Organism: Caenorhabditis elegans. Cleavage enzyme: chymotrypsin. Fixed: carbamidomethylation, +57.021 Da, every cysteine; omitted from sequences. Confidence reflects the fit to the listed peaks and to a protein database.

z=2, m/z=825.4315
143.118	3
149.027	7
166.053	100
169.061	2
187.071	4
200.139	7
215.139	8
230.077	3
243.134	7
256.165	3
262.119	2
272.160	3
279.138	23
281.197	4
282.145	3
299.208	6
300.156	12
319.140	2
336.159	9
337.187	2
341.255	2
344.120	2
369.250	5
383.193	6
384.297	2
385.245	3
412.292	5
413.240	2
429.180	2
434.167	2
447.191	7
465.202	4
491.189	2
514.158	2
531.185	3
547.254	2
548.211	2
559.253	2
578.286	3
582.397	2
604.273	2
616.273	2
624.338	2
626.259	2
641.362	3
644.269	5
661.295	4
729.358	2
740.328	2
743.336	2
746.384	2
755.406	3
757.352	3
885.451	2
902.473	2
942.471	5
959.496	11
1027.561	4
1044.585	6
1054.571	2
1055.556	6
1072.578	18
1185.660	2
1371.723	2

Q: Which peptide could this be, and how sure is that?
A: AKVINDNFGIIEGLM(+15.99)
Certainty: firm, 99%
Alternative assignments: none found

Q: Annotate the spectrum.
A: y1 at 166.053; y2 at 279.138; b10 at 1072.578; int. IEG at 300.156; b9 at 959.496; y3 at 336.159; y2-CH4SO at 215.139; b2 at 200.139; y4-H2O at 447.191; int. IE at 243.134; b10-NH3 at 1055.556; b3 at 299.208; a10 at 1044.585; b9-NH3 at 942.471; b4 at 412.292; y4 at 465.202; int. EG at 187.071; b3-H2O at 281.197; b6 at 641.362; b7 at 755.406; y5 at 578.286; int. ND at 230.077; y3-CH4SO at 272.160; int. IEG-H2O at 282.145; int. NDNF at 491.189; b11 at 1185.660; b13 at 1371.723; int. NDN at 344.120; int. NFG at 319.140; b8-NH3 at 885.451; b8 at 902.473; int. NF at 262.119; int. GIIE at 413.240; int. DNFG at 434.167; a4 at 384.297; b10-H2O at 1054.571; int. EG-H2O at 169.061; b6-NH3 at 624.338; int. KVI at 341.255

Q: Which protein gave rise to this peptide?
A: Glyceraldehyde-3-phosphate dehydrogenase 2 (gpd-2, P17329), residues 167 to 181; it is shared, with other genes numbering 3.